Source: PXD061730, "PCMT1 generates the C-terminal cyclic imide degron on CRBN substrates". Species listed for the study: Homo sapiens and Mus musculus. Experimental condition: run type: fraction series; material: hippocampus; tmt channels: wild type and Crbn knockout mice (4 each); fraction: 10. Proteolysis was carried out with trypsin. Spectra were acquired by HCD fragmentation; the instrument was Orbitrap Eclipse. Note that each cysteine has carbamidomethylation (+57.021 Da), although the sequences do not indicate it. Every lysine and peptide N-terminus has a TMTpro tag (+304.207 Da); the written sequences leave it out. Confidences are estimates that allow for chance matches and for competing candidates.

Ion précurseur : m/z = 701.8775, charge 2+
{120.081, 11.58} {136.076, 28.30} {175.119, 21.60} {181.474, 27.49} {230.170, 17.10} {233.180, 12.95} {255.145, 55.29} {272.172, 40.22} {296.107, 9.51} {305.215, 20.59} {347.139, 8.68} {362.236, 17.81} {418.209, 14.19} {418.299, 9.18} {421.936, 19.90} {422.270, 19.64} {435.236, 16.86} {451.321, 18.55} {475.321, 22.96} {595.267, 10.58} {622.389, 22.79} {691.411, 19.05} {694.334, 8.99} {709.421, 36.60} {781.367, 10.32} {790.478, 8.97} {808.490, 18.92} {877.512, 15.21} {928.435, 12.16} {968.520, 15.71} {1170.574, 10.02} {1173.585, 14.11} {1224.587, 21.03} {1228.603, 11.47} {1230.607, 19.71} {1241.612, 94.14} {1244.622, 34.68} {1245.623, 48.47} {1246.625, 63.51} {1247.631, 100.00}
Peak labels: y(1) +R (175.12) | y(2) +P (272.17) | y(3) +Y (435.24) | y(4) +C (595.27) | y(5) +V (694.33) | y(6) +S (781.37) | y(7) +F (928.44) | b(1) +G (362.24) | b(2) +L (475.32) | b(3) +F (622.39) | b(4) +S (709.42) | b(5) +V (808.49) | b(6) +C (968.52) | y(2)-NH3 (255.15) | y(3)-NH3 (418.21) | b(4)-H2O (691.41) | b(5)-H2O (790.48) | int(SVC) (347.14) | imm. F (120.08) | imm. Y (136.08) | intact tag (305.22)
Peptide matches:
1. GLFSVCYPR (0.99)
Modifications: only the fixed ones; Formula: C58[13C]7H100N14[15N]2O16S; Monoisotopic mass: 1401.7399 Da; Intensity explained: 43%; Bond coverage: 8 of 8; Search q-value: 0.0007